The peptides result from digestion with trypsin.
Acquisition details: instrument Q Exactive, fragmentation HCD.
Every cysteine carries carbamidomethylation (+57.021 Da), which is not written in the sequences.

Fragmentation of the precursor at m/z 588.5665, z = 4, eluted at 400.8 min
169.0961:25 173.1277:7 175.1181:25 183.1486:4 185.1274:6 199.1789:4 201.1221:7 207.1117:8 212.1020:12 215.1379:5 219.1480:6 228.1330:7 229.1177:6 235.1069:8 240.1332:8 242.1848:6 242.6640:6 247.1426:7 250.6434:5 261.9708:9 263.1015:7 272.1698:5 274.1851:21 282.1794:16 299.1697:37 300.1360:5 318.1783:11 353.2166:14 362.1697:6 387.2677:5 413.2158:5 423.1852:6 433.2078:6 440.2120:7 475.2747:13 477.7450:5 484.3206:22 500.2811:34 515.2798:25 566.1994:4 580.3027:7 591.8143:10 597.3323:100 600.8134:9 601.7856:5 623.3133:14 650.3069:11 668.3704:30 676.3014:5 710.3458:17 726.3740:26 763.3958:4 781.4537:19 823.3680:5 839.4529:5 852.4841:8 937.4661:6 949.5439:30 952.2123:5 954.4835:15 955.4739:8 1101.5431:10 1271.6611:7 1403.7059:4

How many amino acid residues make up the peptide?
Peptide length = 22 residues.

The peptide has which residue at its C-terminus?
That is arginine (R).

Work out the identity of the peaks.
169.0961 -> internal-PA, 175.1181 -> y1, 185.1274 -> internal-AL, 201.1221 -> internal-LD-CO, 212.1020 -> internal-PN, 215.1379 -> internal-LT, 219.1480 -> internal-FV-CO, 228.1330 -> internal-NL, 229.1177 -> internal-LD, 235.1069 -> internal-DF-CO, 242.1848 -> b2, 247.1426 -> internal-FV, 250.6434 -> y4^2+, 263.1015 -> internal-DF, 274.1851 -> y2, 282.1794 -> internal-PAL, 299.1697 -> y5^2+, 300.1360 -> internal-AMP, 318.1783 -> internal-FVA, 353.2166 -> internal-PALA, 362.1697 -> internal-DFV, 433.2078 -> internal-DFVA, 440.2120 -> internal-DPNL, 475.2747 -> y9^2+, 477.7450 -> b9^2+, 500.2811 -> y4, 515.2798 -> b5, 580.3027 -> y5-NH3, 591.8143 -> b11-H2O^2+, 597.3323 -> y5, 600.8134 -> b11^2+, 668.3704 -> y6, 726.3740 -> b7, 781.4537 -> y7, 839.4529 -> b8, 852.4841 -> y8, 937.4661 -> b9-NH3, 949.5439 -> y9, 954.4835 -> b9, 1101.5431 -> b10, 1271.6611 -> b12

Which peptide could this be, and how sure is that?
1. KLTGDPNLDFVAMPALAPPEVR (confidence 0.99)

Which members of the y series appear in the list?
y1, y2, y4, y5, y6, y7, y8 and y9.

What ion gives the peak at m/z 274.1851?
mz=274.1851; ion=y2; description=the last 2 residues (VR), charge 1+

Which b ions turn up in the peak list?
b2, b5, b7, b8, b9, b10, b11 and b12.

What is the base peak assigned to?
m/z 597.3323, ion y5, the last 5 residues (PPEVR), charge 1+.